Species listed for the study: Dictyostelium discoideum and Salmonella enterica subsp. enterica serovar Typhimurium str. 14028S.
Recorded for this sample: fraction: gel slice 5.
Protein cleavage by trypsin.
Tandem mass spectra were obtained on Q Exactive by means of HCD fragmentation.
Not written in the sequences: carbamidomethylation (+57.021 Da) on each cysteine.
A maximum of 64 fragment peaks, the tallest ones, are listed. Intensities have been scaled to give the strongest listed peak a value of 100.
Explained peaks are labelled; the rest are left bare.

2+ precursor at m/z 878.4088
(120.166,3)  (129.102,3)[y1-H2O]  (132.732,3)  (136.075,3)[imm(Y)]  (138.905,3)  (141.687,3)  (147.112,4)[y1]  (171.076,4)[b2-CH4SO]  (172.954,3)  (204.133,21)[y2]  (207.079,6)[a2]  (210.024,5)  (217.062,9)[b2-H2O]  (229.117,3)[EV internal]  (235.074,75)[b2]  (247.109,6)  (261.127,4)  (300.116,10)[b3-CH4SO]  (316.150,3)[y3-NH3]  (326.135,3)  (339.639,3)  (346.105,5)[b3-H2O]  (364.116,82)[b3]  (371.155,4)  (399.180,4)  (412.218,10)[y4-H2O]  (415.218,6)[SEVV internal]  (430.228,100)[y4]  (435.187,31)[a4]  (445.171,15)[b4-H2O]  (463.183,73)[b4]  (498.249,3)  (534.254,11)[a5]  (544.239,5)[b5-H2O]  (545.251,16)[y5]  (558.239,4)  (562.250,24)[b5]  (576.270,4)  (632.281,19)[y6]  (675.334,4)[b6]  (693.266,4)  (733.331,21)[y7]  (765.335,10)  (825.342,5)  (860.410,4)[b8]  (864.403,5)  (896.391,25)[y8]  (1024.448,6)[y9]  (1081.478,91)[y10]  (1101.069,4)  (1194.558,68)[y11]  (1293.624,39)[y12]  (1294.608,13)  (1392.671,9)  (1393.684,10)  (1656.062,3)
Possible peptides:
1. M(+15.99)SEVVLGQYTSDPEGK: 0.99
Modified residues: oxidation on M1
Monoisotopic mass: 1754.8033 Da
Error: -0.1 ppm
Backbone bonds with an ion: 13 of 15
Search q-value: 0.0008
Protein's organism: Dictyostelium discoideum
Observed mass: 1754.803 Da
Stretches of unproven order: M1-S2, P13-E14